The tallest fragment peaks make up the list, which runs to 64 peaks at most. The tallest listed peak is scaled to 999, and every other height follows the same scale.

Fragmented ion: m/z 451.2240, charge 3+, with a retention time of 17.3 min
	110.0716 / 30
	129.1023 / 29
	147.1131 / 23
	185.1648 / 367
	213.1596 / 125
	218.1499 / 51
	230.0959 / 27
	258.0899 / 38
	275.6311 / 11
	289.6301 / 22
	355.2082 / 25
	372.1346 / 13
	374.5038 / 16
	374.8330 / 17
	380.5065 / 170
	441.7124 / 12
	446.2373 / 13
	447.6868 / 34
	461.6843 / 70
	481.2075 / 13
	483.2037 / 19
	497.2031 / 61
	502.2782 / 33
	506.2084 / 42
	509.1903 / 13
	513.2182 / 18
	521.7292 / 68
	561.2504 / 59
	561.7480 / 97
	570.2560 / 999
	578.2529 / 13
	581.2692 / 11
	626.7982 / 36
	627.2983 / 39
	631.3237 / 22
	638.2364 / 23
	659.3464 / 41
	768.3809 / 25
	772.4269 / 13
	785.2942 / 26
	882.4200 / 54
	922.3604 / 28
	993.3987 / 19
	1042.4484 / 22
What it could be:
#1 VLPC[+57.0215]NHEFHAK - 99%
Formula: C60H90N18O16S | Monoisotopic mass: 1350.6503 Da | Precursor mass error: -0.1 ppm | Share of listed intensity explained: 84%
Assignments:
	110.0716 / 30 (immonium H)
	129.1023 / 29 (y1-H2O)
	147.1131 / 23 (y1)
	185.1648 / 367 (a2)
	213.1596 / 125 (b2)
	218.1499 / 51 (y2)
	230.0959 / 27 (int. PC[+57.0215]-CO)
	258.0899 / 38 (int. PC[+57.0215])
	275.6311 / 11 (n/a)
	289.6301 / 22 (n/a)
	355.2082 / 25 (y3)
	372.1346 / 13 (int. PC[+57.0215]N)
	374.5038 / 16 (n/a)
	374.8330 / 17 (n/a)
	380.5065 / 170 (y9+++)
	441.7124 / 12 (y7++)
	446.2373 / 13 (n/a)
	447.6868 / 34 (n/a)
	461.6843 / 70 (n/a)
	481.2075 / 13 (n/a)
	483.2037 / 19 (n/a)
	497.2031 / 61 (n/a)
	502.2782 / 33 (y4)
	506.2084 / 42 (n/a)
	509.1903 / 13 (int. PC[+57.0215]NH)
	513.2182 / 18 (y8-NH3++)
	521.7292 / 68 (y8++)
	561.2504 / 59 (y9-H2O++)
	561.7480 / 97 (y9-NH3++)
	570.2560 / 999 (y9++)
	578.2529 / 13 (n/a)
	581.2692 / 11 (n/a)
	626.7982 / 36 (y10++)
	627.2983 / 39 (y10++ iso1)
	631.3237 / 22 (y5)
	638.2364 / 23 (int. PC[+57.0215]NHE)
	659.3464 / 41 (n/a)
	768.3809 / 25 (y6)
	772.4269 / 13 (n/a)
	785.2942 / 26 (n/a)
	882.4200 / 54 (y7)
	922.3604 / 28 (n/a)
	993.3987 / 19 (n/a)
	1042.4484 / 22 (y8)

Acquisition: The sample: run type: standard. Acquired with HCD fragmentation. No biological sample was used; the peptides were synthesised.